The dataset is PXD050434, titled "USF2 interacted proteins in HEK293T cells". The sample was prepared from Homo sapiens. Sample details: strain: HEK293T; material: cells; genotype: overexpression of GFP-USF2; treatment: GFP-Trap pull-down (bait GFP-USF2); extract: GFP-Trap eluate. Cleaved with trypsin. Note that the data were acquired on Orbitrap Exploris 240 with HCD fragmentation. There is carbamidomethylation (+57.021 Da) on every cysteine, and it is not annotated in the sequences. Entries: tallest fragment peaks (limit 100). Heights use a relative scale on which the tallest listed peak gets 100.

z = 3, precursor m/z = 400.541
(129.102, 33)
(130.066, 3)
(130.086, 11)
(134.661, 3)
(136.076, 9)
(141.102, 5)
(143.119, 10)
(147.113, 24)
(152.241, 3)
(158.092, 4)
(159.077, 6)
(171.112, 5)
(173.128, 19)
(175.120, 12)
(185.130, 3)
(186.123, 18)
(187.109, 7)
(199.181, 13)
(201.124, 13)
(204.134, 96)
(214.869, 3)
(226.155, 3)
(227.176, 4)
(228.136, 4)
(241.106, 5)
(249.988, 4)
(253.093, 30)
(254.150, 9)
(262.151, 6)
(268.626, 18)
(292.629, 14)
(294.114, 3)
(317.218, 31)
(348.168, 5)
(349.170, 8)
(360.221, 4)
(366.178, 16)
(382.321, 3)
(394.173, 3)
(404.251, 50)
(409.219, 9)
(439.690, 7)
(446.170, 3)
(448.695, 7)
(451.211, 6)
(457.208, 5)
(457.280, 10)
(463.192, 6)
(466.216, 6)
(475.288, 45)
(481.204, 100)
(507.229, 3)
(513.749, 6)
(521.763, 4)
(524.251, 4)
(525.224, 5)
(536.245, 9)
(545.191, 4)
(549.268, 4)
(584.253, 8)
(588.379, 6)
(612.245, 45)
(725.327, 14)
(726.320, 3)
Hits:
1. DLHDMLASLGK, probability 99%
PTMs: none | Calculated monoisotopic mass: 1198.6016 Da | Matched intensity: 70% | Cleavages seen: 8 of 10 | Observed mass: 1198.601 Da | Order not shown by the fragments: D1-H3
Peaks accounted for: 481.204 b4 | 204.134 y2 | 404.251 y4 | 475.288 y5 | 612.245 b5 | 129.102 y1-H2O | 317.218 y3 | 253.093 HD internal | 147.113 y1 | 186.123 y2-H2O | 366.178 b3 | 725.327 b6 | 201.124 a2 | 130.086 y1-NH3 | 457.280 y5-H2O | 143.119 LG-CO internal | 584.253 a5 | 187.109 y2-NH3 | 463.192 b4-H2O | 159.077 AS internal | 241.106 b4²⁺ | 171.112 LG internal | 348.168 b3-H2O | 185.130 LA internal